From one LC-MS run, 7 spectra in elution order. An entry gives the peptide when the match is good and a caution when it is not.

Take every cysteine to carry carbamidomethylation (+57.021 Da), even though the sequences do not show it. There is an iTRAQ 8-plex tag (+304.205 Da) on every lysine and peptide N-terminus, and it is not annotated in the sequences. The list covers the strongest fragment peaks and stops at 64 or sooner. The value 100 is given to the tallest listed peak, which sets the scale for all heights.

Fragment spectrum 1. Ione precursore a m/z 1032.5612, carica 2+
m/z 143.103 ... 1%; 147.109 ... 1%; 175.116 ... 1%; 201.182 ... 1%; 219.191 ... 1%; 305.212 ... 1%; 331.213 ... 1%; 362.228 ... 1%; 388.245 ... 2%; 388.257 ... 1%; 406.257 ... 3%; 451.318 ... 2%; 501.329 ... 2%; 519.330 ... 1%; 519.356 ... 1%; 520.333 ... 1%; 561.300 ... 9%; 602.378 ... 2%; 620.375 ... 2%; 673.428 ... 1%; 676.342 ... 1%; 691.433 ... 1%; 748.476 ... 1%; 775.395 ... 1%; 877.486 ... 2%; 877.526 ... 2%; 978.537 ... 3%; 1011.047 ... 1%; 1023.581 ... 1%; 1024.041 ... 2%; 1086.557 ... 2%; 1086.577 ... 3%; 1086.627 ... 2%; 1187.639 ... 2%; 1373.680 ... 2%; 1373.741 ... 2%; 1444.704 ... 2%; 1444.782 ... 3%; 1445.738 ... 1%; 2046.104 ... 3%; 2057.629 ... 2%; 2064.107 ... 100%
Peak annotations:
prec: 2064.107
y5: 561.300
b7: 978.537
y10: 1086.577
b1: 406.257
y13: 1373.680
b6: 877.486
y14: 1444.704
b3-H2O: 602.378
b2-H2O: 501.329
prec-NH3++: 1024.041
y11: 1187.639
intact tag: 305.212
y3: 331.213
b4: 691.433
y1: 175.116
y7: 775.395
b4-H2O: 673.428
Best match: TLTAGETPTIVDTEVGR (firm)

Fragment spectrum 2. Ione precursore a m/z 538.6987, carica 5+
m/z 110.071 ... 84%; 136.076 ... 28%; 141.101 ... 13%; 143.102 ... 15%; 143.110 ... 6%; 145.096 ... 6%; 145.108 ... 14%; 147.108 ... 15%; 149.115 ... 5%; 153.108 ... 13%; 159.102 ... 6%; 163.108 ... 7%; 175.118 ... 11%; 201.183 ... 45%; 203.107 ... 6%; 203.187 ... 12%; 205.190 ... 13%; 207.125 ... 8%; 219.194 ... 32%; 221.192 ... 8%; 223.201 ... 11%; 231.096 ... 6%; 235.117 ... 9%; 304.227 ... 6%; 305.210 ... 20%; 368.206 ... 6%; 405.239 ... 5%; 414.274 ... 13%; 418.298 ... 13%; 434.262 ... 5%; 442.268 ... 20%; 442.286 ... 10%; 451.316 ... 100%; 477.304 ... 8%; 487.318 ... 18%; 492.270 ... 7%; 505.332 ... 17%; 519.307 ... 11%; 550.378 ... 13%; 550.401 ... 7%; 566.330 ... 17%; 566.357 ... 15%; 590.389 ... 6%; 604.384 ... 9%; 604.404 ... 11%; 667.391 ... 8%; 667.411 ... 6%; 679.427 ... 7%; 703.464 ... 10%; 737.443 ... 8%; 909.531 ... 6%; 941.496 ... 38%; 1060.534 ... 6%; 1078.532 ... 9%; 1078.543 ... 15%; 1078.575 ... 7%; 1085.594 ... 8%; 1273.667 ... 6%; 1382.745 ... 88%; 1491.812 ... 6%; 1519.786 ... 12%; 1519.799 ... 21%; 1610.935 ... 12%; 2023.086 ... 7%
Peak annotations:
y1: 451.316
b9: 1382.745
imm. H: 110.071
imm. Y: 136.076
b10: 1519.799
b1: 442.268
intact tag: 305.210
a1: 414.274
y3: 667.391
b14: 2023.086
a10: 1491.812
int(PNR): 368.206
b4++: 405.239
Best match: HPNRPTFLDHIYNITDK (good)

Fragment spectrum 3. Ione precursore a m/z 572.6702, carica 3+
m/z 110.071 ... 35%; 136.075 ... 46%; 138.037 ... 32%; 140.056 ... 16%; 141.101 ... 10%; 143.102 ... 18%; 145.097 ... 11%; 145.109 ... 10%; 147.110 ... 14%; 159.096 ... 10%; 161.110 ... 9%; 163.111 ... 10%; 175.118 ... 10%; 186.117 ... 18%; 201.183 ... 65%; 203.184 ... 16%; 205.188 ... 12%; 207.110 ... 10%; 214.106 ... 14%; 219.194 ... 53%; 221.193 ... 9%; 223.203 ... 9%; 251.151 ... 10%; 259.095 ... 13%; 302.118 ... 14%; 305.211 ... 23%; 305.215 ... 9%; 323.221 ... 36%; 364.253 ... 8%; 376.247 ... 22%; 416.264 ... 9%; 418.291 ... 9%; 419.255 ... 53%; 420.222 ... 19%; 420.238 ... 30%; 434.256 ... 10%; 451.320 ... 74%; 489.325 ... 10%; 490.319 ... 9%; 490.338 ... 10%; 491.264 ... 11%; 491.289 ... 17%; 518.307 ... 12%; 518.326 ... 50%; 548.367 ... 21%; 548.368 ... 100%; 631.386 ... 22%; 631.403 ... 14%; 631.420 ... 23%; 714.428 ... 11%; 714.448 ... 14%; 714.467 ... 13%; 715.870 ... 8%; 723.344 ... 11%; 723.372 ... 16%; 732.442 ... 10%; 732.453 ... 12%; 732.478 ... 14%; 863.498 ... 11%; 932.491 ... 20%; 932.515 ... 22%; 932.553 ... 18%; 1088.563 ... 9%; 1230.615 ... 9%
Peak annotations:
y2: 548.368
y1: 451.320
b1: 419.255
b2: 518.326
intact tag: 305.211
b6-H2O: 932.515
b4-H2O: 714.448
b3: 631.403
b4: 732.453
b5: 863.498
a2: 490.338
Best match: NVITMSFAPK (tentative) / NVLTMSFAPK (tentative)
The I/L forms fit the peaks equally well.

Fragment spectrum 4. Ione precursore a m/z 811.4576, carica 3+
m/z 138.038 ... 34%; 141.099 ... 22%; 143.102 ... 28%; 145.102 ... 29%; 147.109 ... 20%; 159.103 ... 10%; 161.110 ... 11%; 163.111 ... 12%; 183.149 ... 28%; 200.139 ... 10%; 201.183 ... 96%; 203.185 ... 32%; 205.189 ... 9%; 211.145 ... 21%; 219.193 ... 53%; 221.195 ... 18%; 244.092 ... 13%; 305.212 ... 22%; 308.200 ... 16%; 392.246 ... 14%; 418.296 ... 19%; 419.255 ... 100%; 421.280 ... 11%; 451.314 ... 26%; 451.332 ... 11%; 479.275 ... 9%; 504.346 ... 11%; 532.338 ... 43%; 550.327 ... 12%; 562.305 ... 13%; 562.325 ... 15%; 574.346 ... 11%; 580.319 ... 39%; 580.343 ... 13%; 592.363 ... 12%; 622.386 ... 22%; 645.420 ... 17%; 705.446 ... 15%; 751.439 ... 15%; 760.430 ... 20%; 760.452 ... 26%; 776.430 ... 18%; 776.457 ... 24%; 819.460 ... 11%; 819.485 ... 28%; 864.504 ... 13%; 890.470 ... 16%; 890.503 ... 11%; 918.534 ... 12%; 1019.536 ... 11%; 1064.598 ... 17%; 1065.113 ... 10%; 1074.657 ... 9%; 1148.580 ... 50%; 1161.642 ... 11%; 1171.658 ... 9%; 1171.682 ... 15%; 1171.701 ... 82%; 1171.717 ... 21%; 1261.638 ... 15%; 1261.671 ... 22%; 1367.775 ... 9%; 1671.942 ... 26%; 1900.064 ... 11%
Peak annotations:
y9: 1171.701
b8: 1148.580
b3: 580.319
y1: 451.314
b5: 776.457
y4: 622.386
b9: 1261.671
intact tag: 305.212
int(IPP): 308.200
y5: 751.439
b1: 392.246
y6: 864.504
int(EGG): 244.092
b3-H2O: 562.305
int(PPLLE): 550.327
int(IPPL): 421.280
b7: 1019.536
b6: 890.503
y8: 1074.657
b2: 479.275
Best match: SSTPVNEEIPPLLEGGGK (firm)

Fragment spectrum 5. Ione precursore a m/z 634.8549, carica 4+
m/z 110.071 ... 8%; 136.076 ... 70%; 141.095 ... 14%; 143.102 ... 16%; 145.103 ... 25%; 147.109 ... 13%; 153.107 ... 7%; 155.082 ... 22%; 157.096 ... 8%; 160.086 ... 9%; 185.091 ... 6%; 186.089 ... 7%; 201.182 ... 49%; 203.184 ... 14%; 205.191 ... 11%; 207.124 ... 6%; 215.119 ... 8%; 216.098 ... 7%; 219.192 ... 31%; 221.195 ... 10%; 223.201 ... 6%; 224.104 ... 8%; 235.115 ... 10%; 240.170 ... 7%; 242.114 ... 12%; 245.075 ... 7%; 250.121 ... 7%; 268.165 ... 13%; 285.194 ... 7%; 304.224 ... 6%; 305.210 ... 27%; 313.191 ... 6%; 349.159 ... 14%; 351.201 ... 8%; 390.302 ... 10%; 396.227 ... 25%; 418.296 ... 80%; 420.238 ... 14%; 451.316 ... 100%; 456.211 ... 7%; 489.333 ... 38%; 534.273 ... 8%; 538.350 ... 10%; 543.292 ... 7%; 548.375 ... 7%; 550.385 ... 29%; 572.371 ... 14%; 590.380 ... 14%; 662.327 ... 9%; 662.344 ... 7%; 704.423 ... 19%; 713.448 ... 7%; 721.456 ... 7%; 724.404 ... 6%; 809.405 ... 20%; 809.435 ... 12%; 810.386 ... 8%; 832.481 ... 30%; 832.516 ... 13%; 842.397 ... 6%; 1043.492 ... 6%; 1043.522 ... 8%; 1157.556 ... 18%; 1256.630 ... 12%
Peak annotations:
y1: 451.316
b1: 418.296
imm. Y: 136.076
b2: 489.333
b5: 832.481
y2: 550.385
intact tag: 305.210
b4: 704.423
b3: 590.380
b3-H2O: 572.371
int(PGL): 268.165
a1: 390.302
y3: 713.448
int(PGLQF): 543.292
Best match: IATNQPGLQFYTANYVK (firm)

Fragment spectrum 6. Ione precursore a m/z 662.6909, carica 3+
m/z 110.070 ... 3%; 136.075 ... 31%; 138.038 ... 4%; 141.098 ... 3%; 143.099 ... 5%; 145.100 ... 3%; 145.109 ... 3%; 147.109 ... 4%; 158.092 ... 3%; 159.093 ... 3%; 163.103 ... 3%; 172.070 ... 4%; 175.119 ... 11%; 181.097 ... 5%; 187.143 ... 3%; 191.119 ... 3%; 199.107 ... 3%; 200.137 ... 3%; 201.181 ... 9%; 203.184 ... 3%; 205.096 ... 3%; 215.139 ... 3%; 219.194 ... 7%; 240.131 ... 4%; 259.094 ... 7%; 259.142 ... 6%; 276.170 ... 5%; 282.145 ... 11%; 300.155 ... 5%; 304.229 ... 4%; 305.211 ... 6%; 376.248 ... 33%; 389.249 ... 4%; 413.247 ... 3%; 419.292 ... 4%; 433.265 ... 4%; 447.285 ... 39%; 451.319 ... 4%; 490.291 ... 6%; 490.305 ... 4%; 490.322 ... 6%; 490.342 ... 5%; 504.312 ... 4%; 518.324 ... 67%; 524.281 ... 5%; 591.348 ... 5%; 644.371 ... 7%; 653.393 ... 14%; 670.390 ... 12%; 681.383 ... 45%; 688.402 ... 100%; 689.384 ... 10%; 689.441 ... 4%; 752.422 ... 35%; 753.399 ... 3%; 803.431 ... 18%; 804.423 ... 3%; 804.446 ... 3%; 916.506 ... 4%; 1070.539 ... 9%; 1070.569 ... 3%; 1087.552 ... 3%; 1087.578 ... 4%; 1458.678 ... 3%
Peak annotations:
y6: 688.402
b3: 518.324
b4: 681.383
b2: 447.285
b5: 752.422
b1: 376.248
imm. Y: 136.075
y7: 803.431
a4: 653.393
y6-H2O: 670.390
y1: 175.119
int(PTT-H2O): 282.145
y10-NH3: 1070.539
intact tag: 305.211
y2-NH3: 259.142
a3: 490.322
int(PT-H2O): 181.097
y5: 591.348
y2: 276.170
int(PTT): 300.155
y8: 916.506
a2: 419.292
y4: 490.305
int(GN): 172.070
y3: 389.249
y10: 1087.578
int(TI): 215.139
y1-NH3: 158.092
b8: 1070.569
int(PT): 199.107
int(TI-CO): 187.143
int(FG): 205.096
Best match: AAAYAFGNIDPTTITR (firm)

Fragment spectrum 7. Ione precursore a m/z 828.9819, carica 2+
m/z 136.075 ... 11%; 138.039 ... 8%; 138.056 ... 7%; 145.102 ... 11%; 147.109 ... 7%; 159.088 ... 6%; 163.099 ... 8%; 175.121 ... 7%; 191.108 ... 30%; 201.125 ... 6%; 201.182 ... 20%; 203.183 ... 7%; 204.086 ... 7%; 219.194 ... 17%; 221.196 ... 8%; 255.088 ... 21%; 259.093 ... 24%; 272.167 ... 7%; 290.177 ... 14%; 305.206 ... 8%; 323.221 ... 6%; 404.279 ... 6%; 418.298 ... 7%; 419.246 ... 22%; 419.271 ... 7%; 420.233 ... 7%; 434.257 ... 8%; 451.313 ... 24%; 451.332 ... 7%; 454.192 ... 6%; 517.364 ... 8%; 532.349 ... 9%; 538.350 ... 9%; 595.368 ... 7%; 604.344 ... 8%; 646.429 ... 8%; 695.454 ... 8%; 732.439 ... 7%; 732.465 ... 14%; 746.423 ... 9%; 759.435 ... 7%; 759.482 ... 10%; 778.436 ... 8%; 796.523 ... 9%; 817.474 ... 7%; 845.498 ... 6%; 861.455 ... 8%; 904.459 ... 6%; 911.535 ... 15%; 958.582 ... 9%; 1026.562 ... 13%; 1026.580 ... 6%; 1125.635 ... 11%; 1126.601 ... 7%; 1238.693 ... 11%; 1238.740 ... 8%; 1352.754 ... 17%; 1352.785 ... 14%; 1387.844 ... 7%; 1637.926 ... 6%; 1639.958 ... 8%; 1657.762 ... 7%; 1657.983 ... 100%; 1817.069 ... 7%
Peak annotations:
y9: 911.535
y10: 1026.562
y12: 1238.693
y11: 1125.635
b2: 532.349
b4: 746.423
b5: 861.455
y1: 175.121
y2: 272.167
Best match: NLVDDIVALAGPR (good)

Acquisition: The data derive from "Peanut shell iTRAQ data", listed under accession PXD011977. Sample organism: Arachis hypogaea. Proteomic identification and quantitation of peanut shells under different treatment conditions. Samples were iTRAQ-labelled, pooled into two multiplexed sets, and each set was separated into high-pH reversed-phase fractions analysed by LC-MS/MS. Experimental condition: run type: fraction series; material: shell; extract: high-pH reversed-phase peptide fraction; itraq channels: mixed treatment conditions. The enzyme used for digestion was trypsin. The spectra were recorded on TripleTOF 5600.